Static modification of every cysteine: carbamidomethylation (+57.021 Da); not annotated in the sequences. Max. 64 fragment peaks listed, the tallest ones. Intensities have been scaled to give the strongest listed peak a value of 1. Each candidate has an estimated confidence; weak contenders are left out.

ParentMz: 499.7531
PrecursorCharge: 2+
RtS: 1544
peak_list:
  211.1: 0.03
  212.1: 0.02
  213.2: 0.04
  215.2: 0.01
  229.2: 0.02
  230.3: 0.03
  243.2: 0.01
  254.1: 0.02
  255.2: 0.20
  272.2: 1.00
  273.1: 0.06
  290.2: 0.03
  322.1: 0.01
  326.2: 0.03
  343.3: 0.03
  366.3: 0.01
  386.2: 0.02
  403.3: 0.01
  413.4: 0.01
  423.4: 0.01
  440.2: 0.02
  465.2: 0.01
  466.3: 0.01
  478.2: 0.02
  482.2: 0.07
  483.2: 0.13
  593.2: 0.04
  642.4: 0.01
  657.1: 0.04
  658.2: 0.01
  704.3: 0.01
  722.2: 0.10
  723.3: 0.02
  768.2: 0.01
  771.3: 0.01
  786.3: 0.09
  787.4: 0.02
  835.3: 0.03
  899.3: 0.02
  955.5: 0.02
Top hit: VLESM[+15.9949]TFR - fairly high
Bonds covered: 3 of 7
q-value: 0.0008
Protein match: Carbamoyl phosphate synthase pyrimidine-specific large chain (pyrAB, P25994)
Protein positions: 1047-1054
Residues whose order the peaks leave open: S4-R8
Fragment annotation:
786.3  y_6+
657.1  y_5+
213.2  b_2+
899.3  y_7+
787.4  y_6+ isotope
658.2  y_5+ isotope

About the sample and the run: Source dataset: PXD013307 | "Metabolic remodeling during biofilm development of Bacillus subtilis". Material from Bacillus subtilis subsp. subtilis NCIB 3610 = ATCC 6051 = DSM 10 was analysed. The proteins underwent trypsin digestion. Note that fragmentation was by HCD. Fragment masses are of low resolution, good to about 0.5 m/z.